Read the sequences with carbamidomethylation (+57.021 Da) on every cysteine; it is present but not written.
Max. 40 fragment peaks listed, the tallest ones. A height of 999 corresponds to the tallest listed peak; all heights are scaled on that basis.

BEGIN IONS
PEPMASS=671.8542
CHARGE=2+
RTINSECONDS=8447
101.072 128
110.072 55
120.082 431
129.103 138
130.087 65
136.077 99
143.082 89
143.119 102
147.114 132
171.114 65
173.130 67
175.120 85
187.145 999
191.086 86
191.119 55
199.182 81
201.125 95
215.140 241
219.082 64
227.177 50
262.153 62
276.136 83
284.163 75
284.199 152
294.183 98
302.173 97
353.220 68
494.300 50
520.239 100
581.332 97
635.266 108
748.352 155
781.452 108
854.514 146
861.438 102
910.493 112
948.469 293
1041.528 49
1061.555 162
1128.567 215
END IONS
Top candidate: TLSMESISSLFK, 99%
Modified residues: none | Formula: C59H99N13O20S | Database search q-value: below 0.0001
Peak identities: 147.11 [y1], 294.18 [y2], 494.30 [y4], 581.33 [y5], 781.45 [y7], 910.49 [y8], 1041.53 [y9], 1128.57 [y10], 215.14 [b2], 302.17 [b3], 129.10 [y1-H2O], 130.09 [y1-NH3], 284.16 [b3-H2O], 187.15 [a2], 173.13 [internal LS-CO], 191.09 [internal SM-CO], 201.13 [internal LS], 219.08 [internal SM], 120.08 [immonium F]

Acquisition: The sample comes from Candida albicans. Enzymatic digestion was performed using trypsin. Data were collected with HCD fragmentation on LTQ Orbitrap Elite.